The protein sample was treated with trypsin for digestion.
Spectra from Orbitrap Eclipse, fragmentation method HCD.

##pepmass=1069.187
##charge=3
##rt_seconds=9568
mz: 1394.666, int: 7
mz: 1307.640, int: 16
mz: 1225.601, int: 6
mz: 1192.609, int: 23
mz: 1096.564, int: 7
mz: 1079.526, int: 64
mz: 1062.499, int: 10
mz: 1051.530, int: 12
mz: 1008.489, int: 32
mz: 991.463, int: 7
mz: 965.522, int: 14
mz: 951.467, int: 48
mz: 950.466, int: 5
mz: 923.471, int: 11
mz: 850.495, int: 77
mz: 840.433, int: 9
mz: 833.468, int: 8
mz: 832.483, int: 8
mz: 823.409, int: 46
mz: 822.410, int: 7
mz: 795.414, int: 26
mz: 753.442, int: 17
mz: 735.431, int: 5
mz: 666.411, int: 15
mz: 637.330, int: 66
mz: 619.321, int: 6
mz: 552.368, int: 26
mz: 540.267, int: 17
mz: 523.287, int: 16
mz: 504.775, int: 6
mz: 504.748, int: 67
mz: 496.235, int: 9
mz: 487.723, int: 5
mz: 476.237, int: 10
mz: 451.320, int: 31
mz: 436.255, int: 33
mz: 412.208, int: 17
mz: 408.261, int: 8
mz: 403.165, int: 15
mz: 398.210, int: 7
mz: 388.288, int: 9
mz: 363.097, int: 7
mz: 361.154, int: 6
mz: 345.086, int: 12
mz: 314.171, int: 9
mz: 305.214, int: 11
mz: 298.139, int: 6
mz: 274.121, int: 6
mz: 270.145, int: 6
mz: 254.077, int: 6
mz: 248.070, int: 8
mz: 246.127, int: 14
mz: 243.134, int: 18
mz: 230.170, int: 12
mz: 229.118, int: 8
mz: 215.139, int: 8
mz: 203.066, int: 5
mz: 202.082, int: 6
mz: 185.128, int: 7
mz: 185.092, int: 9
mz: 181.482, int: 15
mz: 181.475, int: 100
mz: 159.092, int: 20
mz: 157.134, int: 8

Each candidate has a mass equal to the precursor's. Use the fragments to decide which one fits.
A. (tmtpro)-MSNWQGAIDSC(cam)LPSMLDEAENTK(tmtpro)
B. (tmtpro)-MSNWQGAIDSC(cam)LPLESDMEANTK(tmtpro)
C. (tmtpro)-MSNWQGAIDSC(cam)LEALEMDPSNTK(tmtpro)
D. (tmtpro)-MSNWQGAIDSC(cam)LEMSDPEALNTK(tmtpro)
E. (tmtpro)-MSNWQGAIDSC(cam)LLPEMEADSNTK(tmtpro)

Candidate C: (tmtpro)-MSNWQGAIDSC(cam)LEALEMDPSNTK(tmtpro). Count the b and y ions that match: 13 for A, 13 for B, 18 for C, 13 for D and 14 for E.

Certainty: almost certain
What each peak is: 850.495 [y5], 637.330 [b3], 1079.526 [b7], 951.467 [b5], 823.409 [b4], 436.255 [b1], 1008.489 [b6], 451.320 [y1], 795.414 [a4], 552.368 [y2], 1192.609 [b8], 159.092 [imm. W], 243.134 [int. LE], 540.267 [y7-17(2+)], 753.442 [y4], 1307.640 [b9], 523.287 [b2], 403.165 [int. C(cam)LE], 666.411 [y3], 965.522 [y6], 246.127 [int. C(cam)L-28], 345.086 [int. DSC(cam)-18], 1051.530 [a7], 305.214 [whole tag], 923.471 [a5], 1062.499 [b7-17], 314.171 [int. LEA], 185.092 [int. PS], 833.468 [y5-17], 832.483 [y5-18], 157.134 [int. AI-28], 408.261 [a1], 229.118 [int. ID], 248.070 [int. SC(cam)], 215.139 [int. LE-28], 1096.564 [y7], 363.097 [int. DSC(cam)], 185.128 [int. AI], 991.463 [b6-17], 1394.666 [b10], 619.321 [b3-18], 202.082 [int. SN], 1225.601 [y8], 274.121 [int. C(cam)L], 361.154 [int. SC(cam)L], 203.066 [int. DS], 735.431 [y4-18]